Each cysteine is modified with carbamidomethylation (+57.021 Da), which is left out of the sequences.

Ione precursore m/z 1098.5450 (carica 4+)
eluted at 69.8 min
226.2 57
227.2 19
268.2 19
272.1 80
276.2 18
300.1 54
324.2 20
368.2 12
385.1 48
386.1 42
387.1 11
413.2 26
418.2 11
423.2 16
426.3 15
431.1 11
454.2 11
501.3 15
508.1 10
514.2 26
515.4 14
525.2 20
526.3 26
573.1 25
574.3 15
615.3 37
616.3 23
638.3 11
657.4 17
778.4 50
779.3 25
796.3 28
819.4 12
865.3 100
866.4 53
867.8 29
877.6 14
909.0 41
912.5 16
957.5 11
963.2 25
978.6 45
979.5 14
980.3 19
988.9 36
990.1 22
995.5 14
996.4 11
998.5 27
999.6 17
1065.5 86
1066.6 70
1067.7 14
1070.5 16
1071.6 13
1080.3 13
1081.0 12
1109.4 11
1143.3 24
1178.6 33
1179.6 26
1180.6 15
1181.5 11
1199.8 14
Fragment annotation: y2 +PR 272.1, y3 +L 385.1, y4 +E 514.2, y5 +T 615.3, y6 +Y 778.4, y7 +S 865.3, y8 +L 978.6, y9 +S 1065.5, y10 +L 1178.6, y16++ 909.0, y17++ +C 988.9, b2 +FK 276.2, b5 +APE 573.1, b9 995.5, b14++ 819.4, b16++ +DA 912.5, b17++ +T 963.2, b18++ +A 998.5, y3-NH3 368.2, y6 iso1 779.3, y7 iso1 866.4, y8 iso1 979.5, b9 iso1 996.4, y9 iso1 1066.6, y10 iso1 1179.6
Proposed peptide: FKAPEPPEVWEDVLDATAYGSICPQPSDLLSLSYTELPR
Reliability: firm, 99%
Formula: C199H300N46O64S; Mass error: +3.5 ppm; Intensity explained: 56%; Bond coverage: 18 of 38; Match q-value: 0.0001; From protein: Para-nitrobenzyl esterase (pnbA, P37967); Position in protein: 39-77; Species: Bacillus subtilis; Measured neutral mass: 4390.151 Da

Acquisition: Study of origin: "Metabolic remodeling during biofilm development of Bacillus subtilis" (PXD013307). Sample source (organism): Bacillus subtilis subsp. subtilis NCIB 3610 = ATCC 6051 = DSM 10. Experimental condition: strain: NCIB 3610; material: pellicle biofilm cells; time: 32 h. The proteins had been digested by trypsin. Acquired with HCD fragmentation. Expect fragment mass errors of up to 0.5 m/z.